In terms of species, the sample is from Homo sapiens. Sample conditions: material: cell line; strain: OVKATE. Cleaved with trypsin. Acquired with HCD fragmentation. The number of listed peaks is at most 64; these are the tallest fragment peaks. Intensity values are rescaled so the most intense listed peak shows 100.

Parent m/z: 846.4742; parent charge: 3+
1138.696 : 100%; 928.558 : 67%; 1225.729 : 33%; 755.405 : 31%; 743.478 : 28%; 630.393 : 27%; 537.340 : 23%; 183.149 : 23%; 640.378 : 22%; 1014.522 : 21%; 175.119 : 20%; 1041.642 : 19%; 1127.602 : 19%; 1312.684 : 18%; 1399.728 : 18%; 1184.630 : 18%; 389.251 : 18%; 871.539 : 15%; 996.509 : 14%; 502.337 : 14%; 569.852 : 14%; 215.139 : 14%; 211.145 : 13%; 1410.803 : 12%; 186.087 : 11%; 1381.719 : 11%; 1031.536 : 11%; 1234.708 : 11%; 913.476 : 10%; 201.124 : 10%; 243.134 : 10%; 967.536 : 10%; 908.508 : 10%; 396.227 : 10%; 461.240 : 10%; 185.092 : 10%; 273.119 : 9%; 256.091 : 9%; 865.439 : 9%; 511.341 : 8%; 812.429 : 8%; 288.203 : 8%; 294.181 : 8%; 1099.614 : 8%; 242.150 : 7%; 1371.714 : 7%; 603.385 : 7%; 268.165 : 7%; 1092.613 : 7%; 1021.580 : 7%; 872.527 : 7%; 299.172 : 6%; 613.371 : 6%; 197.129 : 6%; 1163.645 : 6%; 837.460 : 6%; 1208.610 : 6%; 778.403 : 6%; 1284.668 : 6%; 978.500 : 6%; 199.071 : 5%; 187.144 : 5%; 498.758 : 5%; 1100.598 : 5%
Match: LRQLEN[+0.9840]GTTLGQSPLGQIQLTIR
Posterior probability: 99%
Mods: deamidation on N6
Elemental formula: C109H189N33O36
Precursor mass error: +1.4 ppm
Intensity explained: 79%
Bonds covered: 19 of 22
Protein match: Extended synaptotagmin-2 (ESYT2, A0FGR8)
Taxon: Homo sapiens
Neutral mass: 2536.401 Da
Residues the ladder does not order: L1-L4
Peaks accounted for: y_1 at 175.119 | internal-PL-28 at 183.149 | internal-SP at 185.092 | internal-GQ at 186.087 | internal-TL-28 at 187.144 | internal-TL-18 at 197.129 | internal-PL at 211.145 | internal-TL at 215.139 | internal-QL at 242.150 | internal-LE at 243.134 | internal-PLG at 268.165 | internal-GQS at 273.119 | y_2 at 288.203 | internal-LGQ at 299.172 | y_3 at 389.251 | internal-PLGQ at 396.227 | b_9-18^2 at 498.758 | y_4 at 502.337 | b_4 at 511.341 | y_10^2 at 569.852 | y_11^2 at 613.371 | y_5 at 630.393 | b_5 at 640.378 | y_6 at 743.478 | b_6 at 755.405 | b_7 at 812.429 | y_7 at 871.539 | b_8 at 913.476 | y_8 at 928.558 | b_9-18 at 996.509 | b_9 at 1014.522 | y_9 at 1041.642 | a_10 at 1099.614 | b_10 at 1127.602 | y_10 at 1138.696 | b_11 at 1184.630 | y_11 at 1225.729 | b_12 at 1312.684 | b_13-18 at 1381.719 | b_13 at 1399.728 | y_13 at 1410.803